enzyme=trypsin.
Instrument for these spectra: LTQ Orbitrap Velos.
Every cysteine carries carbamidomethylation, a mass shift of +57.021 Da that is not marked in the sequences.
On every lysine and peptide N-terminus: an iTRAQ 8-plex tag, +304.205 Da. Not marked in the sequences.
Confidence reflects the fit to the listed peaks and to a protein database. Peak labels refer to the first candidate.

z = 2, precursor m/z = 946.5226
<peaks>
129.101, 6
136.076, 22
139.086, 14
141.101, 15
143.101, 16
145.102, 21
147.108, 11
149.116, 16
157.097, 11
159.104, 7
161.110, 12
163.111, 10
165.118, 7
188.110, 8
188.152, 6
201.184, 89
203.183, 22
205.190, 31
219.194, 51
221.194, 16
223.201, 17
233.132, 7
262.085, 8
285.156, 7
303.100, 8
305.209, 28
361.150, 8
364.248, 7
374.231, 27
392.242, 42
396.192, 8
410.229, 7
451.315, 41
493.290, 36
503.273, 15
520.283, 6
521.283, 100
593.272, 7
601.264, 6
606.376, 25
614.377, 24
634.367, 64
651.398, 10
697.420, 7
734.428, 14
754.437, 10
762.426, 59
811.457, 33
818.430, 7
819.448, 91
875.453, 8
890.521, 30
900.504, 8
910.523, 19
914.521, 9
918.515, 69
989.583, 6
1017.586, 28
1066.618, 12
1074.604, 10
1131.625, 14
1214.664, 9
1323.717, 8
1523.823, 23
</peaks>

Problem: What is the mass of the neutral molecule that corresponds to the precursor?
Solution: 1891.031 Da, calculated as (m/z − 1.00728) × 2.

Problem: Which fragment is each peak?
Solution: 521.283 b2, 819.448 b5, 918.515 b6, 634.367 b3, 762.426 b4, 392.242 b1, 451.315 y1, 493.290 a2, 811.457 y5-CH4SO, 890.521 a6, 1017.586 b7, 305.209 cleaved tag, 606.376 a3, 614.377 y2, 136.076 immonium Y, 910.523 y6-CH4SO, 503.273 b2-H2O, 1131.625 b9, 734.428 a4, 1066.618 y8-CH4SO, 157.097 internal GV, 754.437 y4-CH4SO, 1074.604 b8, 1214.664 b10-CH4SO, 914.521 precursor-CH4SO²⁺, 262.085 internal GGM(ox), 875.453 y5, 361.150 internal VGGM(ox), 900.504 b6-H2O, 285.156 internal QGV, 818.430 y4, 364.248 a1, 129.101 internal GV-CO, 989.583 a7

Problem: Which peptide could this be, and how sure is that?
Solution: SELQGVVGGM(ox)YK
How sure: 0.99
Other candidates: none

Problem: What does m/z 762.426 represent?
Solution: m/z: 762.426 | Ion: b4 | Description: the first 4 residues (SELQ), charge 1+

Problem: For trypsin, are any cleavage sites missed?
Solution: Zero.